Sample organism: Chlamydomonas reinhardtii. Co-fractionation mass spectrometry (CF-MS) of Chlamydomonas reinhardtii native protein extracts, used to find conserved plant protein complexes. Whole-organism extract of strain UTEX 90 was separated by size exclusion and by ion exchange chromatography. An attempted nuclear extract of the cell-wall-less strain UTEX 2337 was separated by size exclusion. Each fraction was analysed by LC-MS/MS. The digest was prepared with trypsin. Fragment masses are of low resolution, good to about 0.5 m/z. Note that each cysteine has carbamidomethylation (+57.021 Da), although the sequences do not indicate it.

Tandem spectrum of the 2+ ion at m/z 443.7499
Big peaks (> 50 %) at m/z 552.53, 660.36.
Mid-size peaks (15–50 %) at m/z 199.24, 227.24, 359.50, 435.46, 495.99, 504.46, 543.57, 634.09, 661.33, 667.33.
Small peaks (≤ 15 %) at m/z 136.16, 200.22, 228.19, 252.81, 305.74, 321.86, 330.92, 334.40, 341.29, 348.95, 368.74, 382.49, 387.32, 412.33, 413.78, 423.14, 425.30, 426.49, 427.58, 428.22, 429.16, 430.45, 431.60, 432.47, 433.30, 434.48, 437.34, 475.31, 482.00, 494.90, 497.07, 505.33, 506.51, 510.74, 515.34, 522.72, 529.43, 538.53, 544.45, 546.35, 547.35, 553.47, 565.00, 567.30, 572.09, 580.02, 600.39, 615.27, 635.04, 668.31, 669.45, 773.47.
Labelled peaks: y6 = 660.36 | y6 13C = 661.33 | a2 = 199.24 | b2 = 227.24 | y5 = 546.35 | y6^2 = 330.92 | y4 = 475.31 | b3 = 341.29 | y7 = 773.47 | b4 = 412.33 | y5 13C = 547.35
Peptide matches:
  LLNAEQAK (confidence 98%)
Modified residues: none | Monoisotopic mass: 885.4920 Da | Mass error: -7.6 ppm | Explained intensity: 33% | Backbone bonds with an ion: 4 of 7 | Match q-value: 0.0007 | From protein: Eukaryotic release factor 1 (CHLRE_13g587050v5, Q8VZZ5) | Protein's organism: Chlamydomonas reinhardtii | Order not fixed by the main ion series: E5-K8